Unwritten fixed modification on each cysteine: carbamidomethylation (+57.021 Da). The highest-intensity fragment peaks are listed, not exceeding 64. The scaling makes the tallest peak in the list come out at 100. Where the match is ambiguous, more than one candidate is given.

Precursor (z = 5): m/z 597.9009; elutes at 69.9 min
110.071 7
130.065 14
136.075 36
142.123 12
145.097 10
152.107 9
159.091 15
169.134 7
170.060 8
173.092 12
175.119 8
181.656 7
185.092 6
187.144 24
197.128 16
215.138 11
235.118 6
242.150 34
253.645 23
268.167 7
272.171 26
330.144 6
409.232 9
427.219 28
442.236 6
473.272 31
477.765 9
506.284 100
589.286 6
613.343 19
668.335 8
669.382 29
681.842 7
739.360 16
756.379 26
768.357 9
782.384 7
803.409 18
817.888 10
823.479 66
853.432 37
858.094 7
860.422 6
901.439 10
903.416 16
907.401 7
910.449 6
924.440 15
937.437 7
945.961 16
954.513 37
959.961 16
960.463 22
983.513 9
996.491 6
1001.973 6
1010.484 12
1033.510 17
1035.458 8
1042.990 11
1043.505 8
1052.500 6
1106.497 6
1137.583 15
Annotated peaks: 175.119 = y1, 272.171 = y2, 409.232 = y3, 506.284 = y4, 253.645 = y4(2+), 756.379 = y6, 853.432 = y7, 427.219 = y7(2+), 1137.583 = y11, 215.138 = b2, 1010.484 = b19(2+), 197.128 = b2-H2O, 268.167 = b3-H2O, 1001.973 = b19-NH3(2+), 187.144 = a2, 145.097 = TA-CO internal, 173.092 = TA internal, 185.092 = PS internal, 235.118 = PH internal, 242.150 = QL internal, 110.071 = imm(H), 136.075 = imm(Y)
Sequence: LTAEQLDGFRQEHSHVGGGLPSYPHPR [strong]
PTMs: none
Chemical formula: C131H197N41O40
Monoisotopic mass: 2984.4642 Da
Mass error: +1.3 ppm
Share of listed intensity explained: 45%
Protein's organism: Mycobacterium tuberculosis
Order not fixed by the main ion series: L1-T2, A3-V16, S22-Y23

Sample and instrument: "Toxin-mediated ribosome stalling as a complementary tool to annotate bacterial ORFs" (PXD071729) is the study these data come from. Species of origin: Mycobacterium tuberculosis H37Rv. Proteolysis: trypsin. For these measurements the instrument was Orbitrap Eclipse.